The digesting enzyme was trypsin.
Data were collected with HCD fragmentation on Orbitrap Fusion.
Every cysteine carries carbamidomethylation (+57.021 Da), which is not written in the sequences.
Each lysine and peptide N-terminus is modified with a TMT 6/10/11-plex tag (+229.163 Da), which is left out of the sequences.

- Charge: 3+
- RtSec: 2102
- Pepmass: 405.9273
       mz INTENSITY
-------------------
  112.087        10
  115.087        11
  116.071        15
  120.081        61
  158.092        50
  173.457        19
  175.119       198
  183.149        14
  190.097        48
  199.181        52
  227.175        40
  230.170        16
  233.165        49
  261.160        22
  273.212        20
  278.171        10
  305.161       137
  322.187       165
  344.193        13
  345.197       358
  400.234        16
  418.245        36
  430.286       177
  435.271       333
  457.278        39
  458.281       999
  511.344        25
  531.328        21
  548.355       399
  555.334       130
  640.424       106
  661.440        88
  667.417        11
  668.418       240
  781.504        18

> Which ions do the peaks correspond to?
175.119: y1; 322.187: y2; 435.271: y3; 548.355: y4; 661.440: y5; 345.197: b1; 458.281: b2; 555.334: b3; 668.418: b4; 781.504: b5; 158.092: y1-NH3; 305.161: y2-NH3; 418.245: y3-NH3; 531.328: y4-NH3; 430.286: a2; 640.424: a4; 199.181: int(LL-CO); 227.175: int(LL); 233.165: int(LF-CO); 261.160: int(LF); 112.087: imm R-NH3; 120.081: imm F; 230.170: cleaved tag

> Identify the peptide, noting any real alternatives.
{"DLPLLLFR": 0.99}

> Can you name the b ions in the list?
b1, b2, b3, b4 and b5.

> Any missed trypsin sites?
No, none.

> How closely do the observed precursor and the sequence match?
theoretical_mz=405.9269; error=+0.9 ppm.